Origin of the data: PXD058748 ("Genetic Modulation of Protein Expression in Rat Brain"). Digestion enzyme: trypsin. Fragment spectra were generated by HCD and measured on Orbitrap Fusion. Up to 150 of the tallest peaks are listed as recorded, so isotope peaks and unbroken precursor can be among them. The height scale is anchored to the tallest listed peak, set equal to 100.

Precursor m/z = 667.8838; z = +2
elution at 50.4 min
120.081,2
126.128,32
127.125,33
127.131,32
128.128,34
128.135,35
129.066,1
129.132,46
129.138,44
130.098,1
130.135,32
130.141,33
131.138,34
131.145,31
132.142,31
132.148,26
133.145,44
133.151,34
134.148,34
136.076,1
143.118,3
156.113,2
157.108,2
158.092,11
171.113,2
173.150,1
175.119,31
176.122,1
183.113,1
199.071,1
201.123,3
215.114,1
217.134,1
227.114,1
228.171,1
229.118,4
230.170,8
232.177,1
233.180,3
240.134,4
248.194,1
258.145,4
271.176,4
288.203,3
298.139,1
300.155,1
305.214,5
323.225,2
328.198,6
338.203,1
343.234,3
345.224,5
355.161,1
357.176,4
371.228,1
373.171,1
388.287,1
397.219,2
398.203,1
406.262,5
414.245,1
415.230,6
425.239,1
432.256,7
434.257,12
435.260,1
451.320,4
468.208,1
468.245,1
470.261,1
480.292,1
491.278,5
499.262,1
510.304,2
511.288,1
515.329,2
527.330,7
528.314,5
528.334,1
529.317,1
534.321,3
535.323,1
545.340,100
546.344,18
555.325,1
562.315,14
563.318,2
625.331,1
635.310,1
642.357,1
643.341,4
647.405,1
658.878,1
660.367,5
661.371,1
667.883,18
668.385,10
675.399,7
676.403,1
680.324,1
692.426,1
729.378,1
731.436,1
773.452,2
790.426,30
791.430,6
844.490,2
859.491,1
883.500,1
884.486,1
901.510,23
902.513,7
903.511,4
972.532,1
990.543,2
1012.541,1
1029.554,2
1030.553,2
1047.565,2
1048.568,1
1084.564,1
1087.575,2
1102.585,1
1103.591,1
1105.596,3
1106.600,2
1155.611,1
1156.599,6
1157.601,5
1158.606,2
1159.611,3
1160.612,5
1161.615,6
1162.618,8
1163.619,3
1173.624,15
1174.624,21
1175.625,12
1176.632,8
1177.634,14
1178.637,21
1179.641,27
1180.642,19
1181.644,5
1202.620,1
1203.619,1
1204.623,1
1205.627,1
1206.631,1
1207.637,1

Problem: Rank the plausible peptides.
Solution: (tmtpro)-EGALDLSGLR 99%

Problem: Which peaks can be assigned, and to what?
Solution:
* 545.340 = y5
* 129.132 = tag reporter
* 129.138 = tag reporter
* 133.145 = tag reporter
* 128.135 = tag reporter
* 128.128 = tag reporter
* 131.138 = tag reporter
* 134.148 = tag reporter
* 133.151 = tag reporter
* 127.125 = tag reporter
* 130.141 = tag reporter
* 126.128 = tag reporter
* 127.131 = tag reporter
* 130.135 = tag reporter
* 175.119 = y1
* 132.142 = tag reporter
* 131.145 = tag reporter
* 790.426 = b5
* 132.148 = tag reporter
* 901.510 = y9
* 667.883 = precursor^2
* 546.344 = y5+i
* 562.315 = b3
* 434.257 = b1
* 158.092 = y1-NH3
* 668.385 = precursor^2+i
* 902.513 = y9+i
* 432.256 = y4
* 675.399 = b4
* 527.330 = y5-H2O
* 791.430 = b5+i
* 328.198 = y3-NH3
* 415.230 = y4-NH3
* 305.214 = tag ion
* 528.314 = y5-NH3
* 491.278 = b2
* 406.262 = a1
* 660.367 = y6
* 345.224 = y3
* 643.341 = y6-NH3
* 271.176 = y2-NH3
* 229.118 = internal LD
* 258.145 = internal LSG
* 240.134 = internal LSG-H2O
* 357.176 = internal GALD
* 903.511 = y9+2i
* 534.321 = a3
* 288.203 = y2
* 143.118 = internal GL-CO
* 201.123 = internal LS
* 1047.565 = b8
* 1029.554 = b8-H2O
* 157.108 = y1-H2O
* 1030.553 = b8-H2O+i
* 171.113 = internal GL
* 773.452 = y7
* 990.543 = b7
* 844.490 = y8
* 563.318 = b3+i
* 414.245 = y4-H2O
* 676.403 = b4+i
* 176.122 = y1+i
* 371.228 = internal LSGL
* 972.532 = b7-H2O
* 528.334 = y5-H2O+i
* 647.405 = a4
* 435.260 = b1+i
* 183.113 = internal LS-H2O
* 661.371 = y6+i
* 1048.568 = b8+i
* 883.500 = y9-H2O
* 642.357 = y6-H2O
* 529.317 = y5-NH3+i
* 658.878 = precursor-H2O^2
* 884.486 = y9-NH3
* 535.323 = a3+i
* 129.066 = internal GA
* 373.171 = internal DLSG
* 300.155 = internal ALD

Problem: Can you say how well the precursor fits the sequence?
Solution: We calculate m/z 667.8836, so the error is +0.3 ppm.

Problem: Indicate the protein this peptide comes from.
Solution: Phosphoenolpyruvate carboxykinase [GTP], mitochondrial (Pck2, F1LQJ7), residues 606 to 615 (shared; other genes: 1).